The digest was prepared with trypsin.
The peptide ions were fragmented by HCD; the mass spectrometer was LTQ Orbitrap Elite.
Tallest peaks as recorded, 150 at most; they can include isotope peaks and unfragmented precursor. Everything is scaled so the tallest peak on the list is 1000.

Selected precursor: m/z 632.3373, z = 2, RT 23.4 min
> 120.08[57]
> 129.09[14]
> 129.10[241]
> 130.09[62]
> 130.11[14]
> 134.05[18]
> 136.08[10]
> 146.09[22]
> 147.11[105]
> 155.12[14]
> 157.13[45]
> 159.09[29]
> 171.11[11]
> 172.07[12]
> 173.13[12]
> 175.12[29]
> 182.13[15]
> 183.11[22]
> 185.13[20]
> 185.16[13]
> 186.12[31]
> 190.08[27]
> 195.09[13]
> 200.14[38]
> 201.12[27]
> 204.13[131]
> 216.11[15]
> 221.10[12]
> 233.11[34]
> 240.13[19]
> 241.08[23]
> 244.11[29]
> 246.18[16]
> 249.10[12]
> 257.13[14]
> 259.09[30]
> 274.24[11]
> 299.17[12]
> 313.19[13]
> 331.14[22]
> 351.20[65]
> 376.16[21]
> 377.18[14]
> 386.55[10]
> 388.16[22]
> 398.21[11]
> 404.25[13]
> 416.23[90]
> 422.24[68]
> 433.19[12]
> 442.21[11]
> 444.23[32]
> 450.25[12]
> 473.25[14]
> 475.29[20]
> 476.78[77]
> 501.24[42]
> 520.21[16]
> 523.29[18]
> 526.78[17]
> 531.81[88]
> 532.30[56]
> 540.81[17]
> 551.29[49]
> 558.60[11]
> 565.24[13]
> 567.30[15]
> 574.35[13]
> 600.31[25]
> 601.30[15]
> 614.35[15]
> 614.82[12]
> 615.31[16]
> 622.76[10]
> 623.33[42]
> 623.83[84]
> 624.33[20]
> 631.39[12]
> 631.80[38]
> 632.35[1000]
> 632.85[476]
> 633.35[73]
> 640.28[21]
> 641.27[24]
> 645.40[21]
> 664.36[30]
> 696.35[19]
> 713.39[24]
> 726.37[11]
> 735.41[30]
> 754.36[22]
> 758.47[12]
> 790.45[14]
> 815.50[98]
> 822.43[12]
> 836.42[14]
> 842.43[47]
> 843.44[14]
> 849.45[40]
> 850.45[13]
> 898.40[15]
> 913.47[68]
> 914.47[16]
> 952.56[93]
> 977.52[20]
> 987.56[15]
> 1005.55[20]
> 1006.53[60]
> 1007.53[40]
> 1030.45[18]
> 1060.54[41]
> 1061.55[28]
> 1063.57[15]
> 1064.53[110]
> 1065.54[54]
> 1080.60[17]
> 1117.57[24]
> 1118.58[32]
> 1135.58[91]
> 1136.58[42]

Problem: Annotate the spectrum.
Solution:
| m/z | ion |
|---|---|
| 120.08 | imm F |
| 129.10 | y1-H2O |
| 130.09 | y1-NH3 |
| 130.11 | y1-H2O isotope |
| 147.11 | y1 |
| 157.13 | int AL-CO |
| 182.13 | b2-H2O |
| 183.11 | b2-NH3 |
| 185.13 | int AL |
| 186.12 | y2-H2O |
| 200.14 | b2 |
| 204.13 | y2 |
| 299.17 | int NAL |
| 351.20 | y3 |
| 398.21 | b4-NH3 |
| 422.24 | y4 |
| 551.29 | y5 |
| 600.31 | b6 |
| 623.33 | precursor-H2O++ |
| 623.83 | precursor-NH3++ |
| 624.33 | precursor-NH3++ isotope |
| 664.36 | y6 |
| 713.39 | b7 |
| 735.41 | y7 |
| 842.43 | b8 |
| 849.45 | y8 |
| 850.45 | y8 isotope |
| 913.47 | b9 |
| 914.47 | b9 isotope |
| 977.52 | y9 |
| 1060.54 | b10 |
| 1061.55 | b10 isotope |
| 1064.53 | y10 |
| 1065.54 | y10 isotope |
| 1117.57 | b11 |
| 1118.58 | b11 isotope |
| 1135.58 | y11 |
| 1136.58 | y11 isotope |

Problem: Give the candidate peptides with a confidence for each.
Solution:
  KASQNALEAFGK [0.99]

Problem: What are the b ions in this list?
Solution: b2, b6, b7, b8, b9, b10 and b11.